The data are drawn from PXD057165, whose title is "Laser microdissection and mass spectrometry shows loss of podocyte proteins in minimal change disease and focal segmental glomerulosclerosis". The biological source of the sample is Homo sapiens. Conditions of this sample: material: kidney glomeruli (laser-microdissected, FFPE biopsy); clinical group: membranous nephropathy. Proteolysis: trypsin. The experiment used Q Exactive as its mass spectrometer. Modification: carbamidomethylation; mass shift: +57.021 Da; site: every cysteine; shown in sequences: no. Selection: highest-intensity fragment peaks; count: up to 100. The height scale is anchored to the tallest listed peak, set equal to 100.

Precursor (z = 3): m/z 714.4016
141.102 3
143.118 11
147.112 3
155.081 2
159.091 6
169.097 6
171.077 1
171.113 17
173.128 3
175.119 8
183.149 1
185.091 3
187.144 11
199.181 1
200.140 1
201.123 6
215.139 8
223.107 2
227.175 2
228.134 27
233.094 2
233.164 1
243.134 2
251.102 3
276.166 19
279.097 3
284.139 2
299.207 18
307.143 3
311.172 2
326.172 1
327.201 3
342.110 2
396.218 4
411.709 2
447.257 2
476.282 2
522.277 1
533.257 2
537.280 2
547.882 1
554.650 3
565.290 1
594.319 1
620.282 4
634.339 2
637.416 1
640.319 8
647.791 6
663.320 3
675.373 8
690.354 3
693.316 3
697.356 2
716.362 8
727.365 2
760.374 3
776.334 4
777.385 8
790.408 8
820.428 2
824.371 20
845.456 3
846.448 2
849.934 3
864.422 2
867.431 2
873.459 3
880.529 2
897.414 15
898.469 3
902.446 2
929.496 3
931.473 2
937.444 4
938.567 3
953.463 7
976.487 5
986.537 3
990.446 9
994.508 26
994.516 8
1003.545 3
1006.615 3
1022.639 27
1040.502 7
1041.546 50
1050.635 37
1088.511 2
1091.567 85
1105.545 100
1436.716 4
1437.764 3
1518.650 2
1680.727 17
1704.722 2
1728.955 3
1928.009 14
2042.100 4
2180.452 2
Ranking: {"VALEGLRPTIPPGISPHVCK": 0.99}
Mods: only the fixed ones | Chemical formula: C96H161N27O26S | Precursor mass error: +0.1 ppm | Matched intensity: 28% | Cleavages seen: 10 of 19 | Protein match: Scaffold protein ILK (ILK, Q13418) | Protein's organism: Homo sapiens | Measured neutral mass: 2140.183 Da
Ion assignments: 147.11 [y1], 307.14 [y2], 640.32 [y5], 727.37 [y6], 994.52 [y9], 1091.57 [y10], 1728.96 [y16], 929.50 [y17 2+], 2042.10 [y19], 171.11 [b2], 1050.64 [b10], 976.49 [y9-H2O], 537.28 [y10-H2O 2+], 594.32 [y11-NH3 2+], 143.12 [a2], 1022.64 [a10]